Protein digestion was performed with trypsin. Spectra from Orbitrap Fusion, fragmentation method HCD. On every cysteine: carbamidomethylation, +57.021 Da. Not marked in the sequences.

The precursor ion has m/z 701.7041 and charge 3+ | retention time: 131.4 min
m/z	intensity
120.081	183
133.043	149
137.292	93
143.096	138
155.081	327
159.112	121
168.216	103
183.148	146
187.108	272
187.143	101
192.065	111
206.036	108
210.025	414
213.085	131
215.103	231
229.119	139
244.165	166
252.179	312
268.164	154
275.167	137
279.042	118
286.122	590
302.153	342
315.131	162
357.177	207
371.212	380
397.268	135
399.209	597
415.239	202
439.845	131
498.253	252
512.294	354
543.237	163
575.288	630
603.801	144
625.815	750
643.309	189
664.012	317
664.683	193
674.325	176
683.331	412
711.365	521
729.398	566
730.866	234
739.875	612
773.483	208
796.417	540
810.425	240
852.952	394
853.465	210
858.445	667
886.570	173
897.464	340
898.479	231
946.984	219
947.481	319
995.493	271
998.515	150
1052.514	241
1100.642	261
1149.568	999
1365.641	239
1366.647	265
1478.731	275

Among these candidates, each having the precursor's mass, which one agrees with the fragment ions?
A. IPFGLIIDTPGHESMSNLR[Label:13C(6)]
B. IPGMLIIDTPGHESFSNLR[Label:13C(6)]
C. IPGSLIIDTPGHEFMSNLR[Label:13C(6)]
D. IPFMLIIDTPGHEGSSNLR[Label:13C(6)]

B. The b and y ions that match come to 3 for A, 18 for B, 3 for C and 2 for D.

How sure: 0.99
Peak annotations: y6 729.398, y7 858.445, y8 995.493, y8^2 498.253, y9 1052.514, y10 1149.568, y10^2 575.288, y11^2 625.815, y12 1365.641, y12^2 683.331, y13 1478.731, y13^2 739.875, y14^2 796.417, y15^2 852.952, y17^2 946.984, y18^3 664.012, b3 268.164, b4 399.209, b5 512.294, y12-H2O^2 674.325, y13-H2O^2 730.866, a2 183.148, a4 371.212, int PG 155.081, int ID 229.119, int PGM 286.122, int GML 302.153, int GMLI 415.239, F immonium 120.081, y17^2 M+1 947.481, y12 M+1 1366.647